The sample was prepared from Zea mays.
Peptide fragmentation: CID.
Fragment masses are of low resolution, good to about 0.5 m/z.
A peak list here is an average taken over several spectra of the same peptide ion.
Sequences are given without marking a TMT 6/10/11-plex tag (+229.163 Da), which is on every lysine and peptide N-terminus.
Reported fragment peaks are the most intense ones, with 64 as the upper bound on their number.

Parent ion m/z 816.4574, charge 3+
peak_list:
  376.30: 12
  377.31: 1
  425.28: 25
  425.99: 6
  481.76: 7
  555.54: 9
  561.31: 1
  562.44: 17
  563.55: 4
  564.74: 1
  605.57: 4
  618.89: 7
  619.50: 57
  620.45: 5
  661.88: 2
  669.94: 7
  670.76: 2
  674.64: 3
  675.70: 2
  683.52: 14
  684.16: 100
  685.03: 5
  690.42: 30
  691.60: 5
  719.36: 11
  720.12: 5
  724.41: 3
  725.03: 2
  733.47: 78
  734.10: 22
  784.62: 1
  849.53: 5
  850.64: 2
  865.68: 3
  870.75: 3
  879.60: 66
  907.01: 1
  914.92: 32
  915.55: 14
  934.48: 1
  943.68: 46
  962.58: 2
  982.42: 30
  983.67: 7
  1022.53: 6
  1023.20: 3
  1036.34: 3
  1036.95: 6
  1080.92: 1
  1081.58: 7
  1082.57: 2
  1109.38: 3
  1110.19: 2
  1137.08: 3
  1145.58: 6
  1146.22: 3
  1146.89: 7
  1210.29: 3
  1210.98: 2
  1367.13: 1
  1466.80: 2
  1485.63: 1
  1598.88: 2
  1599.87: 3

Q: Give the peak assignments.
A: b7(2+) (684.16); b8(2+) (733.47); b10(2+) (879.60); y3 (619.50); b12(2+) (943.68); b11(2+) (914.92); y4 (690.42); y6 (982.42); b3(2+) (425.28); y2 (562.44); y1 (376.30); b5(2+) (555.54); y9(2+) (669.94); b4(2+) (481.76); y7 (1081.58); b3 (849.53); y3 13C (620.45); y4 13C (691.60); y2 13C (563.55); b8-18(2+) (724.41); b3 13C (850.64); y11 (1598.88); b4 (962.58); y7 13C (1082.57)

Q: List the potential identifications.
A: FKDIFQEVYEAGWK
Estimated probability: 0.99

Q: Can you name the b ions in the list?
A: b3, b4, b5, b7, b8, b10, b11 and b12.